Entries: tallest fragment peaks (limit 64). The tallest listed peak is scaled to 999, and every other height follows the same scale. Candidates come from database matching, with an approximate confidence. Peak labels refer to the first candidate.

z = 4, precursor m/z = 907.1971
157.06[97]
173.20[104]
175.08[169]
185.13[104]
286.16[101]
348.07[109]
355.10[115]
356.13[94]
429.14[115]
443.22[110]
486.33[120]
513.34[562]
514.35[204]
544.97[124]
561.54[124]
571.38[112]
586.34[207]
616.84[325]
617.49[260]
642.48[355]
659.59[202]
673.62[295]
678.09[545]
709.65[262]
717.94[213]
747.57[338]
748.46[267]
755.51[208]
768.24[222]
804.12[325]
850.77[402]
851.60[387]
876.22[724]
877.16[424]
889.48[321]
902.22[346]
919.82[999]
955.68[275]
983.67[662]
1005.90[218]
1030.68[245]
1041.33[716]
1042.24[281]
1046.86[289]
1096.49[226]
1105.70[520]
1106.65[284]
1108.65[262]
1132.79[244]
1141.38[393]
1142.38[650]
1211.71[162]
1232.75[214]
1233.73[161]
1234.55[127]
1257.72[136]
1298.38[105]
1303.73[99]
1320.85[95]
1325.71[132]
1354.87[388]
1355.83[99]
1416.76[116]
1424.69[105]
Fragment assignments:
ion	m/z
y1	175.08
y4	513.34
y5	642.48
y6	755.51
y8	1005.90
y11	1320.85
y12^2	717.94
y14^2	804.12
y16^2	876.22
y17^2	919.82
y19^2	983.67
y20^2	1041.33
y21^2	1105.70
y22^2	1141.38
y30^3	1108.65
y31^3	1142.38
b6	747.57
b10	1232.75
b10^2	616.84
b11^2	673.62
b12	1416.76
y11-NH3	1303.73
b2-H2O	185.13
b3-H2O	286.16
b21^2 or y21-H2O^2	1096.49
y4+i	514.35
Peptide candidates:
  TTTWTRPIM[Oxidation]QLAEDGASGSATNSNNHLIEPQIR, 0.99
Error: +0.1 ppm; Share of listed intensity explained: 53%; From protein: E3 ubiquitin-protein ligase NEDD4-like (NEDD4L, Q96PU5); Position in protein: 410-442; Organism: Homo sapiens; Observed mass: 3624.759 Da; Order not fixed by the main ion series: W4-R6, P7-Q10, G15-A16, G18-S19, A20-T21, S23-N25, H26-L27, P30-I32

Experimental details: Sample source (organism): Homo sapiens. Recorded for this sample: strain: HEK293T; material: cells; extract: GFP-Trap immunoprecipitate, on-bead tryptic digest. The proteins had been digested by trypsin. Run on Orbitrap Fusion, fragmented with HCD. Expect fragment mass errors of up to 0.5 m/z.